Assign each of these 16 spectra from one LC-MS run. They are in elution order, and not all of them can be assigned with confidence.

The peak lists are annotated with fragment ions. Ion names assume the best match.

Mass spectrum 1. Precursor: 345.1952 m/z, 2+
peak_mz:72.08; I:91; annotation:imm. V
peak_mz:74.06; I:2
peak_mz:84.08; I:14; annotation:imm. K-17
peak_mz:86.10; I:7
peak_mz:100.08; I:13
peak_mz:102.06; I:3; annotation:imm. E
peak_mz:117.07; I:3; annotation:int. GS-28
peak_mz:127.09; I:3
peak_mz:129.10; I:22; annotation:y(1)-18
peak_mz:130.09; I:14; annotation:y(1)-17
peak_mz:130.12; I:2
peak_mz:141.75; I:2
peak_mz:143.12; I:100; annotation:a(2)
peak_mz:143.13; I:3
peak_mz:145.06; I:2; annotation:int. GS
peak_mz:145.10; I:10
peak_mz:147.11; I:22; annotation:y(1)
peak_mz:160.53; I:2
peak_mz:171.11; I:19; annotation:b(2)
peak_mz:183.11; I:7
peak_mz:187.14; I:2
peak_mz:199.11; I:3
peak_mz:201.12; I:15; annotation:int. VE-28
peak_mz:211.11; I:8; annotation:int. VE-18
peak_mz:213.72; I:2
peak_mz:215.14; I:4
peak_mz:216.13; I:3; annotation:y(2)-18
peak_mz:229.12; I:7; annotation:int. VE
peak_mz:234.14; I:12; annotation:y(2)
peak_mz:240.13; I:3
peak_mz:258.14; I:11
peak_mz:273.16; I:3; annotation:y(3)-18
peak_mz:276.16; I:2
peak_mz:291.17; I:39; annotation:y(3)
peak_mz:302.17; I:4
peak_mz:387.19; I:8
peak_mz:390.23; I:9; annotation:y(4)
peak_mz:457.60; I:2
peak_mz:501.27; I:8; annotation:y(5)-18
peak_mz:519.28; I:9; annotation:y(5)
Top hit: AVEVGSK
Estimated confidence: 85%
Molecular formula: C29H52N8O11 | Precursor neutral mass: 688.376 Da

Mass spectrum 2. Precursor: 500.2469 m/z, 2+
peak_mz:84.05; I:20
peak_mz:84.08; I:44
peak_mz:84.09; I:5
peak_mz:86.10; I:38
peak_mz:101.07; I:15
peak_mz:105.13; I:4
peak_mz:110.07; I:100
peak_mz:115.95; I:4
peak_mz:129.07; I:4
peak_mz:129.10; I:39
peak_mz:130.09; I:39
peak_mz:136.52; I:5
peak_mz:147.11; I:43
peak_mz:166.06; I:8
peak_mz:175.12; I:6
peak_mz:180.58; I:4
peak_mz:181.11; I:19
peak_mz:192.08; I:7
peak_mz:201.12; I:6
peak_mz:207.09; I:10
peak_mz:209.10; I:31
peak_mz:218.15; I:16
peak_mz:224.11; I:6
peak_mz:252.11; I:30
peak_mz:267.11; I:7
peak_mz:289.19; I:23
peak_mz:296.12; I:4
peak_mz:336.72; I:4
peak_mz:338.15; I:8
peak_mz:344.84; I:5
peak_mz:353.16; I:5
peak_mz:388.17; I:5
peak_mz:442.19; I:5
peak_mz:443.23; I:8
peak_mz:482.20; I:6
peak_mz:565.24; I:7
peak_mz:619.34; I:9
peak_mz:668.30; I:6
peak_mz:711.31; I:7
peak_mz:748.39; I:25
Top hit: no reliable match
Precursor neutral mass: 998.479 Da

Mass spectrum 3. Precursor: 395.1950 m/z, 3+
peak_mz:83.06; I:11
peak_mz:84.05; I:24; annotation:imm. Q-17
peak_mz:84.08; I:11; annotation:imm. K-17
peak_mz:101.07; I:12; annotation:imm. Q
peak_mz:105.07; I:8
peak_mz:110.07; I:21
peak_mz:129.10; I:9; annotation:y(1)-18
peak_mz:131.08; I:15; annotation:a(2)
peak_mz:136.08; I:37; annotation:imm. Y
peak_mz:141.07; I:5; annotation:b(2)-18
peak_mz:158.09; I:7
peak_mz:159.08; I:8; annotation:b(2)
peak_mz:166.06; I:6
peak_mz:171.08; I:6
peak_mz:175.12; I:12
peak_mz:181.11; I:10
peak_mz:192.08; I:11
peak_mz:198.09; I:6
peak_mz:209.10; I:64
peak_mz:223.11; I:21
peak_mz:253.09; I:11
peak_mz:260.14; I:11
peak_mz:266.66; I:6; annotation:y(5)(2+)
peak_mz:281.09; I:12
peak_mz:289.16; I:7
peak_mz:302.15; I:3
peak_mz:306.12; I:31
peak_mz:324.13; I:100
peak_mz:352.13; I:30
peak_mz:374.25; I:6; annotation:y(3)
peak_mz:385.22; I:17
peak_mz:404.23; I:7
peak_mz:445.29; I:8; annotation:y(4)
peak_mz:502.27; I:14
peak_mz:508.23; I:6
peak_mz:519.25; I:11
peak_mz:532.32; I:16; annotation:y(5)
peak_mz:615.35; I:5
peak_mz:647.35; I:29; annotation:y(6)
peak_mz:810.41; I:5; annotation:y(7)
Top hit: ASQSYDSAARK
Estimated confidence: 98%
Molecular formula: C48H78N16O19 | Precursor neutral mass: 1182.563 Da

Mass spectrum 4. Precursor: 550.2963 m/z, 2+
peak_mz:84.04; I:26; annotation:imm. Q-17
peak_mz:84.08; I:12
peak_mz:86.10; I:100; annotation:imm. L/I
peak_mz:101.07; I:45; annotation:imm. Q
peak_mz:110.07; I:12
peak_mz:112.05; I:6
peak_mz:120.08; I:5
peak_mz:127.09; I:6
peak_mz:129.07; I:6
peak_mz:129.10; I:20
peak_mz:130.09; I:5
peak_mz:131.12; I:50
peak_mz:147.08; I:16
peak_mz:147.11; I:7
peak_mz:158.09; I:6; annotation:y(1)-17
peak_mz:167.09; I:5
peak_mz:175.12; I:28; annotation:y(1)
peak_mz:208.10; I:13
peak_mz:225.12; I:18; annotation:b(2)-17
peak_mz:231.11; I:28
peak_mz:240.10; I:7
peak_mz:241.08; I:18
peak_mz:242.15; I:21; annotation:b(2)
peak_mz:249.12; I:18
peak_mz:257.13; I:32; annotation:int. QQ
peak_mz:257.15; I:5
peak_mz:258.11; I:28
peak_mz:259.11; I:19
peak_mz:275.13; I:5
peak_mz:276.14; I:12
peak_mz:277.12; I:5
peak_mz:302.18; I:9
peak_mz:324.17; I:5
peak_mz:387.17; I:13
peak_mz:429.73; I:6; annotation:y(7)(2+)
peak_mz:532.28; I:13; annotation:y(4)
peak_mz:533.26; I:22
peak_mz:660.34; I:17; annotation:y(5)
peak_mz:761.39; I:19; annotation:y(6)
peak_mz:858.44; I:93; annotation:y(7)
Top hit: LQPTQQQTR
Estimated confidence: 90%
Molecular formula: C45H78N16O16 | Precursor neutral mass: 1098.578 Da

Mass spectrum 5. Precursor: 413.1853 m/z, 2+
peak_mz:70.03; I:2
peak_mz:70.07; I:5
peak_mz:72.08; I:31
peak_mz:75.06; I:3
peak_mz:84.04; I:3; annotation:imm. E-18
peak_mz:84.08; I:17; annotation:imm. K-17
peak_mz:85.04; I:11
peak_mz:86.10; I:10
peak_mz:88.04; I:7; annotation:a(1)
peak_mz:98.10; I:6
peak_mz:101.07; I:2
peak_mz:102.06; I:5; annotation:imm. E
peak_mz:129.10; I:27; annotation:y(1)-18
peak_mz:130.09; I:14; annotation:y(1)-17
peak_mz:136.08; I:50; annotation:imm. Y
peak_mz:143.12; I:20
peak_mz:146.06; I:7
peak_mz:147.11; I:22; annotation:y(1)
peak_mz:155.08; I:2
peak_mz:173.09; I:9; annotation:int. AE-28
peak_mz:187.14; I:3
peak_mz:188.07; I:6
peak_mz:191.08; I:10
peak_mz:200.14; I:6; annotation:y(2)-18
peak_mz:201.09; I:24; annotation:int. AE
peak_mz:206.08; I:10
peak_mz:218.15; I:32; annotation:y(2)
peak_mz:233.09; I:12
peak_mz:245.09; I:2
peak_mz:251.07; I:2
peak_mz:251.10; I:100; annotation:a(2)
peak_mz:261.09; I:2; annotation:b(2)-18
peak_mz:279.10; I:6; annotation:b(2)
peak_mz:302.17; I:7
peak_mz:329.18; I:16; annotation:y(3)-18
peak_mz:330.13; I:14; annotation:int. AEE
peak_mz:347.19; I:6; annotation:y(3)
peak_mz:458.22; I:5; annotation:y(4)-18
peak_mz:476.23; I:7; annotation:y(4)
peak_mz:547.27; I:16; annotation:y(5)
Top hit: DYAEEAK
Estimated confidence: 90%
Molecular formula: C35H52N8O15 | Precursor neutral mass: 824.356 Da

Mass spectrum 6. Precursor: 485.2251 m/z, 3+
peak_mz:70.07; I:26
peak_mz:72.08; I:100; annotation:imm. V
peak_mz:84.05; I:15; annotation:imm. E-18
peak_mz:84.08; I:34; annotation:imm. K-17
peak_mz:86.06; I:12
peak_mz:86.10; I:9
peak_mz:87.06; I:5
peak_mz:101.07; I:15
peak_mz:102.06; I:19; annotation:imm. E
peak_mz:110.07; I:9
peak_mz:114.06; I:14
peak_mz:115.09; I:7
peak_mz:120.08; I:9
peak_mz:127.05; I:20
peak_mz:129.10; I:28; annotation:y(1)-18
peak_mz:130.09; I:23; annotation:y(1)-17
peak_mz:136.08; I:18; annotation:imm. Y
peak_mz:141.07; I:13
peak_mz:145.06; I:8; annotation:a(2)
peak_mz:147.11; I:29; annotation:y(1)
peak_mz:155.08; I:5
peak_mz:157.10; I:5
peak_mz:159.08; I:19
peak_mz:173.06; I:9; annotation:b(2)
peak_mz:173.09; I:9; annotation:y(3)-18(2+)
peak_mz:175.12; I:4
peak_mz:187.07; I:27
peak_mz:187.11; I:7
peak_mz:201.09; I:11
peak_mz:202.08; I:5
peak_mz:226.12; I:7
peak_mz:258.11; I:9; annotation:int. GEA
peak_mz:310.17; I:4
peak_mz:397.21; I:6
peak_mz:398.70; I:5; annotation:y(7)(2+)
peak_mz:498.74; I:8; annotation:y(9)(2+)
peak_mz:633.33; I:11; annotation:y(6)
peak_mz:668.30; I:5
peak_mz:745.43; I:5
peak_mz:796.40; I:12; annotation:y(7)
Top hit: GDVGEAEYGRGSEK
Estimated confidence: 90%
Molecular formula: C59H92N18O25 | Precursor neutral mass: 1452.653 Da

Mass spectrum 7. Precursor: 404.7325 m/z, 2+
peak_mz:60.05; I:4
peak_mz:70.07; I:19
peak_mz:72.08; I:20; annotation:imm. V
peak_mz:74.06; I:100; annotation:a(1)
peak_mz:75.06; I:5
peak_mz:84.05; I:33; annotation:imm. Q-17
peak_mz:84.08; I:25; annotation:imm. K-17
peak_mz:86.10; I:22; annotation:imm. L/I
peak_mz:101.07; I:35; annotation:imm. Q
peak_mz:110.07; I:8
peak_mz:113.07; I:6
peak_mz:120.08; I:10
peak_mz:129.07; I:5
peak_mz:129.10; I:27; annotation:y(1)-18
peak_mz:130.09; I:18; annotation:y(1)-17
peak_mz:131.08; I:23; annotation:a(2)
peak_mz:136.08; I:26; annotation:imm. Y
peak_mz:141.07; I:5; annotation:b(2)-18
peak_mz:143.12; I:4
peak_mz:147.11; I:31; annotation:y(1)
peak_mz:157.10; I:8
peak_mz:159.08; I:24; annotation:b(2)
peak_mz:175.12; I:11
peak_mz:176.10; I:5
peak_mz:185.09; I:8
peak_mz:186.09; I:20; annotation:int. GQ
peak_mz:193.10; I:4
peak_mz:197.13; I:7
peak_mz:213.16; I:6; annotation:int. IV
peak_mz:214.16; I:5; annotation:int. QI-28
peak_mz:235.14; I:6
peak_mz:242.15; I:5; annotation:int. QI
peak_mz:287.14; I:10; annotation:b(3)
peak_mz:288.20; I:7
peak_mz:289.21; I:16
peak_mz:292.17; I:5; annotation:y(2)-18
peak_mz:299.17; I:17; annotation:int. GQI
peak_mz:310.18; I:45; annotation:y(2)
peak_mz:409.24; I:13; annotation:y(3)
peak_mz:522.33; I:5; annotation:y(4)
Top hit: TGQIVYK
Estimated confidence: 85%
Molecular formula: C37H61N9O11 | Precursor neutral mass: 807.450 Da

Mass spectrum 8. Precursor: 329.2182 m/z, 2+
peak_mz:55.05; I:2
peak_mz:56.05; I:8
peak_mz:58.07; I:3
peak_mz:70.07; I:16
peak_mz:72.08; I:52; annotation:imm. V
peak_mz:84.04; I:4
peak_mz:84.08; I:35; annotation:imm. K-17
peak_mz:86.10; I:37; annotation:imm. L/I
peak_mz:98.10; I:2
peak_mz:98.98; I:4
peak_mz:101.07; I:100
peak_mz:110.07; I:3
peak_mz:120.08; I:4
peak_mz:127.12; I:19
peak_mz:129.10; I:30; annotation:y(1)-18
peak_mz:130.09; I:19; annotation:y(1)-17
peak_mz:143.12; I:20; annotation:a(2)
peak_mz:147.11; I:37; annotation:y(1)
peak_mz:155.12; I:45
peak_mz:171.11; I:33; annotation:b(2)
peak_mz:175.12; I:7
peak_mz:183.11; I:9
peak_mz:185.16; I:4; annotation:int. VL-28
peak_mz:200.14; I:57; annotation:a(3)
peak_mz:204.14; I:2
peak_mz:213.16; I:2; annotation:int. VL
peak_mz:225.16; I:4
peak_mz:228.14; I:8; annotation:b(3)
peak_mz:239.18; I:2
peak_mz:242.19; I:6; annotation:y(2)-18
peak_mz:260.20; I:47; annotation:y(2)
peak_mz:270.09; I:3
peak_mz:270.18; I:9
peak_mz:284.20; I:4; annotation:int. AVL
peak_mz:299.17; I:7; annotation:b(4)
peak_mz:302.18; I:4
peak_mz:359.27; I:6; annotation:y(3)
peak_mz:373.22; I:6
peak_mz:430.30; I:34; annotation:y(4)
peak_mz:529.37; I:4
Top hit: GLGAVLK
Estimated confidence: 85%
Molecular formula: C30H56N8O8 | From protein: Small polypeptide DEVIL 4 (DVL4, Q9SAF8) | Precursor neutral mass: 656.422 Da

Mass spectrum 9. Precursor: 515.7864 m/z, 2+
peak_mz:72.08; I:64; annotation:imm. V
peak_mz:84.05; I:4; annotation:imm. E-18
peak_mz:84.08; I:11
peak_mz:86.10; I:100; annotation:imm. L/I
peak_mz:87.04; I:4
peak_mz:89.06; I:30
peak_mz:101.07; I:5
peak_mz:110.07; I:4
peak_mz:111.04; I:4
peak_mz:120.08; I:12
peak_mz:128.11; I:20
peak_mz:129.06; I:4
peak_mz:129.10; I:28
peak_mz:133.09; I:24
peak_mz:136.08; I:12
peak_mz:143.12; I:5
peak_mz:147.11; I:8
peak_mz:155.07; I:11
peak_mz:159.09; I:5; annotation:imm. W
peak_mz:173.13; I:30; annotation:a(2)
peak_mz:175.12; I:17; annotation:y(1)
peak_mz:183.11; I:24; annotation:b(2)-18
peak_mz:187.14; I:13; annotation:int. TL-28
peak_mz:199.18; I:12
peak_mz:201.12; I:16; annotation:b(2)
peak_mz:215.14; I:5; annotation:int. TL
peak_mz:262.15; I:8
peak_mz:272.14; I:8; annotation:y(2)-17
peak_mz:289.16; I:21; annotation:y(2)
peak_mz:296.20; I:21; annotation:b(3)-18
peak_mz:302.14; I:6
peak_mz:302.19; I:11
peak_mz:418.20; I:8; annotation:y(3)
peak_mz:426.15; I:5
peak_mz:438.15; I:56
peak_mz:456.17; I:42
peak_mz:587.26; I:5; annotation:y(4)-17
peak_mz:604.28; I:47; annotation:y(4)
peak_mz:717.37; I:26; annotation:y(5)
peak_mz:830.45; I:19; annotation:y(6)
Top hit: VTLIWENR
Estimated confidence: 95%
Molecular formula: C47H75N13O13 | Precursor neutral mass: 1029.558 Da

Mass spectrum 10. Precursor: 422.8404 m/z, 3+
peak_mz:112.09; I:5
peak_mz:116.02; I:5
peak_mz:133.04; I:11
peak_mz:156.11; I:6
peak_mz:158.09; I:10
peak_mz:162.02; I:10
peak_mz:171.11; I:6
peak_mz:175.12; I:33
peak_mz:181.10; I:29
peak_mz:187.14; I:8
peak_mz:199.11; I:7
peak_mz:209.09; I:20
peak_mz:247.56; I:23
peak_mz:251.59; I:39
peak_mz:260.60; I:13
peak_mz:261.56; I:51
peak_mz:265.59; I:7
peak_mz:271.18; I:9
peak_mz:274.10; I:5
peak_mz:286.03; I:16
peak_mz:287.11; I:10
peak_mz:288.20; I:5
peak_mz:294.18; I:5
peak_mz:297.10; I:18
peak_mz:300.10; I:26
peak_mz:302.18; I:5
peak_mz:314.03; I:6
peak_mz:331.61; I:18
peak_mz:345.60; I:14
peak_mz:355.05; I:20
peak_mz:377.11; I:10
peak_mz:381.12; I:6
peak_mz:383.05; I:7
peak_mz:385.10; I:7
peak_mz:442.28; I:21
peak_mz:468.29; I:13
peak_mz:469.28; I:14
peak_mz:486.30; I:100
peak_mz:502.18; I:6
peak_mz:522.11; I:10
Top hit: none found
Precursor neutral mass: 1265.499 Da

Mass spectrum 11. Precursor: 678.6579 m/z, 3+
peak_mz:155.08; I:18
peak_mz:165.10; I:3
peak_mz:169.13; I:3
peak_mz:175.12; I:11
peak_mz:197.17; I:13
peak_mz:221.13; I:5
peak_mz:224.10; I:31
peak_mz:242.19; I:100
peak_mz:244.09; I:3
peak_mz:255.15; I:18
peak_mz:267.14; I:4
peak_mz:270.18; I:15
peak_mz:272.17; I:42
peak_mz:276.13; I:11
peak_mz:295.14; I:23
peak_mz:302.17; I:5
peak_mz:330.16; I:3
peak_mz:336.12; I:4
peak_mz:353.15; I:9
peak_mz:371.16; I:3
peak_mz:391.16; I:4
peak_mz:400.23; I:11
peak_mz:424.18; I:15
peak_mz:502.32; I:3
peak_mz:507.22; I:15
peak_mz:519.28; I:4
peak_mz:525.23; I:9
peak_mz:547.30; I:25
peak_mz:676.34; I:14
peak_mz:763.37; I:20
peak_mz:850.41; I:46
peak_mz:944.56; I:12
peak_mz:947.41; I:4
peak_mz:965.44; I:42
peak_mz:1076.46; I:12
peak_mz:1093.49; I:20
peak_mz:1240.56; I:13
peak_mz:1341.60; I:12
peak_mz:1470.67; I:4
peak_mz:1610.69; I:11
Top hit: not identified
Precursor neutral mass: 2032.952 Da

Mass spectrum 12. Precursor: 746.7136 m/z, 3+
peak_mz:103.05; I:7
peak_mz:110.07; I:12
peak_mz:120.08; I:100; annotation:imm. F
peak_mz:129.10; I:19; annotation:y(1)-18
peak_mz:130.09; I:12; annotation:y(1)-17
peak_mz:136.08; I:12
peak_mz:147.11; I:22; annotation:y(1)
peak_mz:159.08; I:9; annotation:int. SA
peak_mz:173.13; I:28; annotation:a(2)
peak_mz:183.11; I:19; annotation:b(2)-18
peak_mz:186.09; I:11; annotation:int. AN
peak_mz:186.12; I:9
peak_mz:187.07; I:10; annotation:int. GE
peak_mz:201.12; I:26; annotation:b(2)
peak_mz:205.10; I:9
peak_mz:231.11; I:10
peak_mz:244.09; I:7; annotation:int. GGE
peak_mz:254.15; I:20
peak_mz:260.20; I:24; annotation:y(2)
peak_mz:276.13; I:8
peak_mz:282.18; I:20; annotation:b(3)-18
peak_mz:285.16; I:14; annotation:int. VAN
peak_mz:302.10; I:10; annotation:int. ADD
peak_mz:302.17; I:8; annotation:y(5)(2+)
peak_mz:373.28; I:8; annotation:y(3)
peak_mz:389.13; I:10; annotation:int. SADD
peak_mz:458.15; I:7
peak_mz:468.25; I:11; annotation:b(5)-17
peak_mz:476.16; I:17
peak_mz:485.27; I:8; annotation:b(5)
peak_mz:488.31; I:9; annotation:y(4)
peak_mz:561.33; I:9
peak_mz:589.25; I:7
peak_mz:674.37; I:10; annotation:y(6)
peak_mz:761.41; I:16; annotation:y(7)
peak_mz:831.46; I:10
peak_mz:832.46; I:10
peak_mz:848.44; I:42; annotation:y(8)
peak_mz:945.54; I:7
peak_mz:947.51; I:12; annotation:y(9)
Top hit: VTVANVESGGEFTVSSADDILK
Estimated confidence: 99%
Molecular formula: C96H156N24O37 | Precursor neutral mass: 2237.119 Da

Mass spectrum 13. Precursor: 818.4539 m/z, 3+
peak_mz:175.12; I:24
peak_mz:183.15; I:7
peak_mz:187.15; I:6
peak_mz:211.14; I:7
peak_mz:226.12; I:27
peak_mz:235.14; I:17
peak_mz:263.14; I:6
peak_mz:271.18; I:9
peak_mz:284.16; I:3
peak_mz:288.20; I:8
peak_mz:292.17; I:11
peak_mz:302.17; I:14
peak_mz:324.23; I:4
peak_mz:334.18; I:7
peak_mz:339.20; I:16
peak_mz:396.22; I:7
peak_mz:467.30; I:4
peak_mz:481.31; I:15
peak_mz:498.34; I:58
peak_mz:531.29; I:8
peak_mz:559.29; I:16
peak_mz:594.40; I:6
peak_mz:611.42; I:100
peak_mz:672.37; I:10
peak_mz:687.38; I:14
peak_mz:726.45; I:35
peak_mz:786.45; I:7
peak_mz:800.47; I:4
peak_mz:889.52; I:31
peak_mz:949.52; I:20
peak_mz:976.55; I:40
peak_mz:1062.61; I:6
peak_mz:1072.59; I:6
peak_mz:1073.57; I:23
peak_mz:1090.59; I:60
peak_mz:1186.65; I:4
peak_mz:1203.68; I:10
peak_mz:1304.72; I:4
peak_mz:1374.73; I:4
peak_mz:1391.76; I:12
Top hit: not identified
Precursor neutral mass: 2452.340 Da

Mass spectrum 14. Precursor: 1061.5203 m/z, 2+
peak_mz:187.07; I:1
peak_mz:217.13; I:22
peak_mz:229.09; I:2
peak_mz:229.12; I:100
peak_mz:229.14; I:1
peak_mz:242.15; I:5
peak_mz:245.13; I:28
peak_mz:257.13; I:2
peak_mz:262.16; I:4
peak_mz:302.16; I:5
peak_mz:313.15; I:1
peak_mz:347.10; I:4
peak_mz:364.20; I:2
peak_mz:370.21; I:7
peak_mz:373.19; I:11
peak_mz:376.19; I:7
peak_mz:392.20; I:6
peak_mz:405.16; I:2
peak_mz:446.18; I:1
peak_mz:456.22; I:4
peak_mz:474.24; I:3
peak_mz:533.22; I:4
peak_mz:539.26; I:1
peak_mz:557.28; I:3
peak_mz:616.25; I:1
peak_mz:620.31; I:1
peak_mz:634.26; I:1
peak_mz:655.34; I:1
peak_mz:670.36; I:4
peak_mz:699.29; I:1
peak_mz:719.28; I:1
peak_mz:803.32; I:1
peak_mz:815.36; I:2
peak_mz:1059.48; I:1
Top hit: no reliable match
Precursor neutral mass: 2121.026 Da

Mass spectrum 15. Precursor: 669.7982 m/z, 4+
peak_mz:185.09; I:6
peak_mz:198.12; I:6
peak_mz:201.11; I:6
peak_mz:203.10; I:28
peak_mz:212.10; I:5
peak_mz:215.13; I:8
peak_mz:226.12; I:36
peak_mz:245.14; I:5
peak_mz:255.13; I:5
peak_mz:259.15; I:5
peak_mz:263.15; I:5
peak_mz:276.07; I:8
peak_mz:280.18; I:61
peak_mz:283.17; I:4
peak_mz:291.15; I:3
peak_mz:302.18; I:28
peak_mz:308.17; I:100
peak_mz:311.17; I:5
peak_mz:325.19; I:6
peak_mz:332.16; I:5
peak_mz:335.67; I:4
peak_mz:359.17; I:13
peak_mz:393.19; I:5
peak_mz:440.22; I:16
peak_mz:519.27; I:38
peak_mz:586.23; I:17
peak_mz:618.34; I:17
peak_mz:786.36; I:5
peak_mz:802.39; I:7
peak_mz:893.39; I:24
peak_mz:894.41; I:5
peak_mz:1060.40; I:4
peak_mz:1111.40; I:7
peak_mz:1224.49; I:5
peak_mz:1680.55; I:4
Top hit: none found
Precursor neutral mass: 2675.164 Da

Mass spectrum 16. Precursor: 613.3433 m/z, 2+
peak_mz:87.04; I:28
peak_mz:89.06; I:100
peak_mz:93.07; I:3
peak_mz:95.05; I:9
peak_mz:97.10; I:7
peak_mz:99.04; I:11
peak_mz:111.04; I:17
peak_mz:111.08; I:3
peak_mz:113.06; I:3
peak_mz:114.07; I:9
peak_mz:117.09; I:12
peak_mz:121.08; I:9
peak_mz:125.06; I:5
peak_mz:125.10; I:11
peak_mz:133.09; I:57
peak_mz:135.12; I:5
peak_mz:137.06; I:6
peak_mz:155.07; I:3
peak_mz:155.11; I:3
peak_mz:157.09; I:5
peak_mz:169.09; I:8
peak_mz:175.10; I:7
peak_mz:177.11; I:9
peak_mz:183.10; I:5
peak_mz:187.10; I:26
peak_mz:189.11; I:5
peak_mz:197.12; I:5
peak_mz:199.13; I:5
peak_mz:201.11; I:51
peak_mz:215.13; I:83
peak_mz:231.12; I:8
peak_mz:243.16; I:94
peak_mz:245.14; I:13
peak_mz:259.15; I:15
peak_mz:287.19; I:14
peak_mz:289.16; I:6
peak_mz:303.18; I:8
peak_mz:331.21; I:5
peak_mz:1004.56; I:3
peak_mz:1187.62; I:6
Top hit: no peptide assigned
Precursor neutral mass: 1224.672 Da

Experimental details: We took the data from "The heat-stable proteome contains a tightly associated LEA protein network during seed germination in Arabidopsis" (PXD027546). Species sampled: Arabidopsis thaliana. The study follows Arabidopsis seed germination over 72 hours, from dry seed through 24, 36, 48, 60 and 72 hours after imbibition. It focuses on the heat-stable proteome, including late embryogenesis abundant proteins, alongside primary metabolites. Three biological replicates per time point were used for proteomics. Recorded for this sample: strain: Col-0; genotype: wild type; extract: heat-stable protein fraction. The digest was prepared with trypsin. The fragmentation method was HCD, and the measurements were made on Q Exactive HF.